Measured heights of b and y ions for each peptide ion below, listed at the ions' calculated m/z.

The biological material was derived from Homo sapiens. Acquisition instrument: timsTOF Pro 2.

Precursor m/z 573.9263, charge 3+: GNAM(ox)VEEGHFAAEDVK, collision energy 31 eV
243.109	17	b3
246.181	13	y2
361.208	67	y3
390.144	46	b4
458.730	25	y8(2+)
551.762	84	y10(2+)
561.288	34	y5
616.283	68	y11(2+)
618.255	100	b6
632.325	45	y6
665.817	85	y12(2+)
739.335	75	y13(2+)
774.854	53	y14(2+)
779.393	29	y7
973.474	23	y9

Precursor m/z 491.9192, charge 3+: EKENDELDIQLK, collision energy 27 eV
387.187	70	b3
501.340	56	y4
616.257	76	b5
616.366	100	y5
664.322	61	b11(2+)
729.451	57	y6
745.300	88	b6
858.384	58	b7

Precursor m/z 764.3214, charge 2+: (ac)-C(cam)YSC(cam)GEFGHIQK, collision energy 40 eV
275.171	84	y2
366.112	38	b2
388.255	70	y3
453.144	100	b3
525.314	64	y4
582.336	36	y5
613.174	46	b4
670.196	42	b5
729.404	73	y6
799.239	44	b6
858.447	81	y7
915.468	65	y8
1075.499	45	y9
1162.531	60	y10
1381.530	44	b11

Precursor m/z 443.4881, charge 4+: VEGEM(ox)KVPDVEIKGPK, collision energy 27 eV
244.166	96	y2
301.187	57	y3
429.282	100	y4
443.256	81	y8(2+)
491.782	82	y9(2+)
542.366	29	y5
671.409	89	y6
690.313	63	b6
770.477	35	y7
885.504	58	y8
982.557	100	y9
1001.461	38	b9
1081.625	36	y10

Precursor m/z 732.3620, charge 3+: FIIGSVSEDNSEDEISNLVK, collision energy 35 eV
261.160	69	b2
359.265	39	y3
374.244	26	b3
431.265	35	b4
473.308	29	y4
518.297	24	b5
523.772	23	y9(2+)
560.340	100	y5
617.366	40	b6
673.424	57	y6
704.398	29	b7
802.467	22	y7
833.440	25	b8
911.421	36	y17(2+)
917.494	33	y8
948.467	12	b9
967.963	63	y18(2+)
1046.536	21	y9
1062.510	12	b10
1133.568	18	y10
1149.542	21	b11
1247.611	49	y11

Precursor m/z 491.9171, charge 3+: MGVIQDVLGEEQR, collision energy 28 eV
288.138	32	b3
303.178	29	y2
366.188	3	y6(2+)
401.222	43	b4
432.220	35	y3
561.263	21	y4
618.284	100	y5
644.307	32	b6
731.368	52	y6
743.376	34	b7
830.437	30	y7

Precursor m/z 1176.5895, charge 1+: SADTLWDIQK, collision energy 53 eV
388.255	84	y3
488.235	87	b5
503.282	100	y4
674.314	6	b6
689.362	83	y5
789.341	66	b7
802.446	60	y6
902.425	77	b8
1030.484	44	b9